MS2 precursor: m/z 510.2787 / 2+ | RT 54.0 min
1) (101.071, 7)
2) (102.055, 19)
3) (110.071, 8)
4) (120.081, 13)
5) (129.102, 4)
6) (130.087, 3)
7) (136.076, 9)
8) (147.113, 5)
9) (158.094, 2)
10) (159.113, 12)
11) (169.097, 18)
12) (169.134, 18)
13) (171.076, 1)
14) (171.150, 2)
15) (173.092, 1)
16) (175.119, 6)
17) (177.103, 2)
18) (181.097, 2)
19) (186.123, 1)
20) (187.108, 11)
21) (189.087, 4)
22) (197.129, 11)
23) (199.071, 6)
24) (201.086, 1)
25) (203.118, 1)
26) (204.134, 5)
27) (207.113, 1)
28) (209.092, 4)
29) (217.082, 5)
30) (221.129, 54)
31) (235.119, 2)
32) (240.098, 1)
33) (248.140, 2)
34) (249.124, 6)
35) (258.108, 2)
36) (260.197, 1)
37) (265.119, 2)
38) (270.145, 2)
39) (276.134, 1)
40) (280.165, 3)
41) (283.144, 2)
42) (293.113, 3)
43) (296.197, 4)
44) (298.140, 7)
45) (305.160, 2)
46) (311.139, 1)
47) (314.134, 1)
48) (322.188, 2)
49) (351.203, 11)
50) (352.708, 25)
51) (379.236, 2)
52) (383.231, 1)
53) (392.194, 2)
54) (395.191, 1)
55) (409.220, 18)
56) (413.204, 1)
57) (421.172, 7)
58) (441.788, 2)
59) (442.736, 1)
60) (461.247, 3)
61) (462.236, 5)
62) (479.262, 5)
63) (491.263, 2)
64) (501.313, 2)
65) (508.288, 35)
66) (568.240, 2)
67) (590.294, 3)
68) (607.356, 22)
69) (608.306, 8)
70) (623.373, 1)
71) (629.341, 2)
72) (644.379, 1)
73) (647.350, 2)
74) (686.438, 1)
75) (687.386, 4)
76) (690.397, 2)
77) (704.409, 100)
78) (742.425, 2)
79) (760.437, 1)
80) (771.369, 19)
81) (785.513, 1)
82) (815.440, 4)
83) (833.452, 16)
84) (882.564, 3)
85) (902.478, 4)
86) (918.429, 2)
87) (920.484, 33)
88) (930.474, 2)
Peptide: VSEPVVSFR (0.99)
Calculated mass: 1018.5447 Da
Share of listed intensity explained: 64%
Backbone bonds with an ion: 8 of 8
Observed mass: 1018.543 Da
Stretches of unproven order: none
Fragment assignments:
| m/z | ion |
|---|---|
| 102.055 | E immonium |
| 120.081 | F immonium |
| 158.094 | y1-17 |
| 159.113 | a2 |
| 169.097 | b2-18 |
| 169.134 | int. PV-28 |
| 175.119 | y1 |
| 187.108 | b2 |
| 189.087 | int. SE-28 |
| 197.129 | int. PV |
| 199.071 | int. SE-18 |
| 217.082 | int. SE |
| 296.197 | int. PVV |
| 298.140 | b3-18 |
| 305.160 | y2-17 |
| 314.134 | int. SEP |
| 322.188 | y2 |
| 352.708 | y6^2 |
| 383.231 | int. PVVS |
| 392.194 | y3-17 |
| 395.191 | b4-18 |
| 409.220 | y3 |
| 413.204 | b4 |
| 491.263 | y4-17 |
| 508.288 | y4 |
| 607.356 | y5 |
| 687.386 | y6-17 |
| 704.409 | y6 |
| 815.440 | y7-18 |
| 833.452 | y7 |
| 902.478 | y8-18 |
| 920.484 | y8 |

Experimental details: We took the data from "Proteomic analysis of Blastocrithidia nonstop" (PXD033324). Experimental condition: organism: Blastocrithidia nonstop; strain: p57; material: cells; extract: tryptic peptides (FASP). Cleaved with trypsin. Acquisition details: instrument LTQ Orbitrap Elite, fragmentation HCD.